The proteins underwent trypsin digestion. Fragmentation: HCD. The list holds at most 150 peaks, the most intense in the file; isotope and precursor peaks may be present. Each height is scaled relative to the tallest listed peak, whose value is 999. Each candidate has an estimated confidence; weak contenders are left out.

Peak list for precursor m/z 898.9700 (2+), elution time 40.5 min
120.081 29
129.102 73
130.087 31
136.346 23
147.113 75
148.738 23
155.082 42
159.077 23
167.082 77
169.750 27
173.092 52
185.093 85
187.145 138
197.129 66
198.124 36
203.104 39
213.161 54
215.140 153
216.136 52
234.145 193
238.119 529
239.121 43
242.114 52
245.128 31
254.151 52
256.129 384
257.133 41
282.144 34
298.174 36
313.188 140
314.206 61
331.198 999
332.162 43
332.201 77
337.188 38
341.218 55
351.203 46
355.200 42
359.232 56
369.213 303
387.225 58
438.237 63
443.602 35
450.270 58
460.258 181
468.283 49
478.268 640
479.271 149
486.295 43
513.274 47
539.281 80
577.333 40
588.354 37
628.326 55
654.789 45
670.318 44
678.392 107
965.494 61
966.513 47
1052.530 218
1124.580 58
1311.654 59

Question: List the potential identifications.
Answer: ATTLVSTASGTQ[Deamidated]TVFPSK
Certainty: 99%
Competing matches: nothing close

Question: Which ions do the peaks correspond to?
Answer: y1 (147.113) | y2 (234.145) | y3 (331.198) | y4 (478.268) | y5 (577.333) | y9 (965.494) | y10 (1052.530) | y13 (1311.654) | b2 (173.092) | b4 (387.225) | b5 (486.295) | y1-H2O (129.102) | y1-NH3 (130.087) | y2-H2O (216.136) | y3-H2O (313.188) | y4-H2O (460.258) | b2-H2O (155.082) | b3-H2O (256.129) | b4-H2O (369.213) | b5-H2O (468.283) | a4 (359.232) | internal-AS (159.077) | internal-PS-H2O (167.082) | internal-PS (185.093) | internal-TL-CO (187.145) | internal-TL-H2O (197.129) | internal-TT (203.104) | internal-LV (213.161) | internal-TL (215.140) | internal-FP (245.128) | internal-TLV (314.206) | internal-FPS (332.162) | immonium F (120.081) | b3-H2O 13C (257.133) | y3 13C (332.201) | y4 13C (479.271)

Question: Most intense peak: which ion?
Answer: m/z 331.198 is due to y3, that is, the last 3 residues (PSK), charge 1+.